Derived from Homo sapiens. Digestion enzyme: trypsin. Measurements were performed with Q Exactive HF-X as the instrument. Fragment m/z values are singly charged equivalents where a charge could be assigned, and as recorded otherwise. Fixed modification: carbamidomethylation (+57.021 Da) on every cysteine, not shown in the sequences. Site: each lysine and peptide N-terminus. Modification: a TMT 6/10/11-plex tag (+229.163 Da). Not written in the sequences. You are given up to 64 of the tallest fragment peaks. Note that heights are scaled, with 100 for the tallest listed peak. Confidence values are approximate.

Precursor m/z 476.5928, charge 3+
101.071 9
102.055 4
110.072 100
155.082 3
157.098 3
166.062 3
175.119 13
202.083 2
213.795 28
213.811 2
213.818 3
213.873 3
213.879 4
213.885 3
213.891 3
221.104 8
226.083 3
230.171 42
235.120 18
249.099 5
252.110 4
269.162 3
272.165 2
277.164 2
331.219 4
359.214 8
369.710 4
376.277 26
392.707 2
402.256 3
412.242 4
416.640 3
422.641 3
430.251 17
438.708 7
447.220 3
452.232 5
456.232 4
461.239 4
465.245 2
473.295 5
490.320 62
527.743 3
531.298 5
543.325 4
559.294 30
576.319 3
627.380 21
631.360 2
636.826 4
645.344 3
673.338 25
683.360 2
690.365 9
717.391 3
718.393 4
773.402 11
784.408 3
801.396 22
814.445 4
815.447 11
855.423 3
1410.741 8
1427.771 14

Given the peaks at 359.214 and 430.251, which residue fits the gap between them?
Gap of 71.037 observed, consistent with residue mass 71.037 for alanine (A).

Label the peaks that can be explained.
imm(Q) at 101.071; imm(E) at 102.055; imm(H) at 110.072; intact tag at 230.171; internal HN at 252.110; a1 at 331.219; b1 at 359.214; y4-NH3²⁺ at 369.710; y1 at 376.277; a2 at 402.256; b2-H2O at 412.242; b2 at 430.251; y2-NH3 at 473.295; y2 at 490.320; a3 at 531.298; b3 at 559.294; y3 at 627.380; a4 at 645.344; b4 at 673.338; a5 at 773.402; b5 at 801.396; parent at 1427.771

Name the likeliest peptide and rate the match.
EAENQHNK
Probability: 0.99

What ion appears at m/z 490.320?
The signal at m/z 490.320 is annotated y2: the last 2 residues (NK), charge 1+.

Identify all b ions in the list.
b1, b2, b3, b4 and b5.

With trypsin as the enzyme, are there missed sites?
There are none.

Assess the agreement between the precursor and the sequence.
-0.3 ppm, based on a calculated m/z of 476.5930.